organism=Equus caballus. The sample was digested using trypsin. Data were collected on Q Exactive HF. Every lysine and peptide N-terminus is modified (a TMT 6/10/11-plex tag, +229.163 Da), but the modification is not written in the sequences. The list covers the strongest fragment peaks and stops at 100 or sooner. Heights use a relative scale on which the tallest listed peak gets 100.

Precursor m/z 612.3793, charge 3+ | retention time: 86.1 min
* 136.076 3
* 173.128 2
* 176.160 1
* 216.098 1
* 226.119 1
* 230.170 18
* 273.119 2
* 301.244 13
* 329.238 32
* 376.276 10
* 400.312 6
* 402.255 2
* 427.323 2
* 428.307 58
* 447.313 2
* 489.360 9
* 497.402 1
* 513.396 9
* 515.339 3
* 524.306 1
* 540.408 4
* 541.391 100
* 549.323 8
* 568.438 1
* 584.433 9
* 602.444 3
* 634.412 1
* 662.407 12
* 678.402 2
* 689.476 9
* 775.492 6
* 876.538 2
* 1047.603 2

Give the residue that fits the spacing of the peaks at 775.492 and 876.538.
The gap is 101.046, which matches threonine (T), residue mass 101.048.

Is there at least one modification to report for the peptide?
None to report.

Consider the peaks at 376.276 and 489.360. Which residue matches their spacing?
That is a gap of 113.084, so it matches leucine or isoleucine (L/I) (residue mass 113.084).

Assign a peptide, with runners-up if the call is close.
ATFIITNGVSLLK (confidence 0.99)

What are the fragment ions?
whole tag: 230.170
b4: 662.407
y1: 376.276
y4: 689.476
y3-H2O: 584.433
y2: 489.360
b3: 549.323
b5: 775.492
y3: 602.444
b2: 402.255
b8: 1047.603
b6: 876.538
a4: 634.412

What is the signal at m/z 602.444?
Peak at m/z 602.444, assigned y3: the last 3 residues (LLK), charge 1+.